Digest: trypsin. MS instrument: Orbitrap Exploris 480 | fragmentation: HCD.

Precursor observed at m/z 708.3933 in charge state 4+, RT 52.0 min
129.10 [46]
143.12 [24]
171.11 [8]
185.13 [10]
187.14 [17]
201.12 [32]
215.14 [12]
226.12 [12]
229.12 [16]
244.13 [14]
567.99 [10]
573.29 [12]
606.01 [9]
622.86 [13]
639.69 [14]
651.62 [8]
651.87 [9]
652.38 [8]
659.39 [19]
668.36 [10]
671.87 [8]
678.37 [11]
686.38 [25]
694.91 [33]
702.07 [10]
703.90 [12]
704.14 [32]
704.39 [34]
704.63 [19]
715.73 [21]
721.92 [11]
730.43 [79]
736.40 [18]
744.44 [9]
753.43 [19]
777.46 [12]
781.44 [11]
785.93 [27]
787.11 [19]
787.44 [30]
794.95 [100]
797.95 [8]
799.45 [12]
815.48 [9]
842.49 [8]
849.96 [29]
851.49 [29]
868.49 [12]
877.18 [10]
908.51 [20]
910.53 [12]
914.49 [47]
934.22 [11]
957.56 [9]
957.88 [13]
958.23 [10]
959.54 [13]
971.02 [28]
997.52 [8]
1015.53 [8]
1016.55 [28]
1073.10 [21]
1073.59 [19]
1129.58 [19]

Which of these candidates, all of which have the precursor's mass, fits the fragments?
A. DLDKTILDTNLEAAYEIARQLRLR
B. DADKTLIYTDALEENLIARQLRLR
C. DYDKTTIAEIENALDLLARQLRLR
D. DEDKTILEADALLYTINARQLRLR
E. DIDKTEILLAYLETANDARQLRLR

Answer: A, DLDKTILDTNLEAAYEIARQLRLR.

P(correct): 0.99
Ion assignments: 659.39 [y10++] | 694.91 [y11++] | 730.43 [y12++] | 794.95 [y13++] | 851.49 [y14++] | 567.99 [y14+++] | 908.51 [y15++] | 606.01 [y15+++] | 639.69 [y16+++] | 1016.55 [y17++] | 1073.10 [y18++] | 715.73 [y18+++] | 753.43 [y19+++] | 787.11 [y20+++] | 229.12 [b2] | 573.29 [b5] | 686.38 [b6] | 799.45 [b7] | 914.49 [b8] | 1015.53 [b9] | 1129.58 [b10] | 721.92 [y12-NH3++] | 785.93 [y13-H2O++] | 842.49 [y14-H2O++] | 668.36 [b6-H2O] | 781.44 [b7-H2O] | 997.52 [b9-H2O] | 201.12 [a2] | 703.90 [prec-H2O++++] | 704.14 [prec-NH3++++] | 185.13 [internal-IA] | 187.14 [internal-TI-CO] | 215.14 [internal-TI] | 244.13 [internal-DK] | 704.39 [prec-NH3++++ iso1] | 704.63 [prec-NH3++++ iso2] | 787.44 [y20+++ iso1]